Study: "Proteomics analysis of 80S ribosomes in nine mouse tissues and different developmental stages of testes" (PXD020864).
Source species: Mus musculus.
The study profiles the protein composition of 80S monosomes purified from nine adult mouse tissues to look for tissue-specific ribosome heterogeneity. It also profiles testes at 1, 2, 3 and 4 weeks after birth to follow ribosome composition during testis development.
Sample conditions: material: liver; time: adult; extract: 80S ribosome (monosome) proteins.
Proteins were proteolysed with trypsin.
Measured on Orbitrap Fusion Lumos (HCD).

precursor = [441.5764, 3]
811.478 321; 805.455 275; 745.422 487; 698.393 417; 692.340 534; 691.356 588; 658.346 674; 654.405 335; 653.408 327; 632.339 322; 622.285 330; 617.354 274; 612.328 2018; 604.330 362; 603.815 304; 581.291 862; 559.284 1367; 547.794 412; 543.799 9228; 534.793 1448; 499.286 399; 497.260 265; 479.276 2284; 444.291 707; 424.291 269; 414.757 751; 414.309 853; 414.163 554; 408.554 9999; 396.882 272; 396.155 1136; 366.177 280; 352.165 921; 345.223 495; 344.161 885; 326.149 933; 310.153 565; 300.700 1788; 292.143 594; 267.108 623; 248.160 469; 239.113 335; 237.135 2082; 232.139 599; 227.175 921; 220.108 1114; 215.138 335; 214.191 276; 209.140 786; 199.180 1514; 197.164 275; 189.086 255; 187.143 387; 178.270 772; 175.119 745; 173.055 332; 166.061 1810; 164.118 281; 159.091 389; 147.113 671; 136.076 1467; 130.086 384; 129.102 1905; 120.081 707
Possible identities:
#1 VHEEIDRVIGR	possible
#2 VHEELDRVIGR	possible
The I/L forms fit the peaks equally well.
Observed mass: 1321.707 Da
Fragment annotation under the best match: y1 175.119, y2 232.139, y3 345.223, y4 444.291, y5(2+) 300.700, y7(2+) 414.757, y8(2+) 479.276, y9(2+) 543.799, y10(2+) 612.328, y10(3+) 408.554, b2 237.135, b3 366.177, y6-NH3 698.393, y7-NH3 811.478, y9-H2O(2+) 534.793, y10-NH3(2+) 603.815, a2 209.140